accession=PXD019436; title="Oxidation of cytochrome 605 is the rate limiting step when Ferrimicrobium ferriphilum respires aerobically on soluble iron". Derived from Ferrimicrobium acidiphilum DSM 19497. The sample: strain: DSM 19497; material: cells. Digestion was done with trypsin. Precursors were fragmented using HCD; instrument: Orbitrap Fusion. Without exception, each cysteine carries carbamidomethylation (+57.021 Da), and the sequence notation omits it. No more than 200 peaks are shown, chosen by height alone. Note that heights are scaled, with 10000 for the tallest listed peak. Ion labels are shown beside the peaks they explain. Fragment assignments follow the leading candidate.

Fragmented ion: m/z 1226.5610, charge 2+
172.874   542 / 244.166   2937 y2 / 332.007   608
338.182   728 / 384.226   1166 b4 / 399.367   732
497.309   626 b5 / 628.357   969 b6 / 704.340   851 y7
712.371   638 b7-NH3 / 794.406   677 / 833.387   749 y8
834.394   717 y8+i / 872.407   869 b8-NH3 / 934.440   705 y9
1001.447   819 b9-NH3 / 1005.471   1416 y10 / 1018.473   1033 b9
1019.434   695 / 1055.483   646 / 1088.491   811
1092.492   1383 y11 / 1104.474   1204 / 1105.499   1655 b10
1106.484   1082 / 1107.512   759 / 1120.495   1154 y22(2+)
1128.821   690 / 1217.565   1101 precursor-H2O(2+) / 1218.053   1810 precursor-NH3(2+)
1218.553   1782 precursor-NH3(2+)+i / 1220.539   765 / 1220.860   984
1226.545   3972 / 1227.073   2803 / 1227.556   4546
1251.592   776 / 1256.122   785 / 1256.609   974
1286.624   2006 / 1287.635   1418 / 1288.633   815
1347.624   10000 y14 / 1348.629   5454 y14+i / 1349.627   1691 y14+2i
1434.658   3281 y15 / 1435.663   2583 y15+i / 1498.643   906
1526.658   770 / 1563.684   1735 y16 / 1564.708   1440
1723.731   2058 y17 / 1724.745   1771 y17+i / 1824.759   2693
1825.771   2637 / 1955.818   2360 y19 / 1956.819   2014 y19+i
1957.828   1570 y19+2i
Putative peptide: IVNGIMTCESPGTSATECGSGVPK
Confidence: almost certain
Precursor mass error: -0.2 ppm | Share of listed intensity explained: 60% | Bond coverage: 14 of 23 | From protein: Bacterial extracellular solute-binding protein (FEAC_09250, A0A0D8FVB3) | Species: Ferrimicrobium acidiphilum | Precursor neutral mass: 2451.107 Da | Order not fixed by the main ion series: I1-V2, N3-G4, P11-T13, C18-V22, P23-K24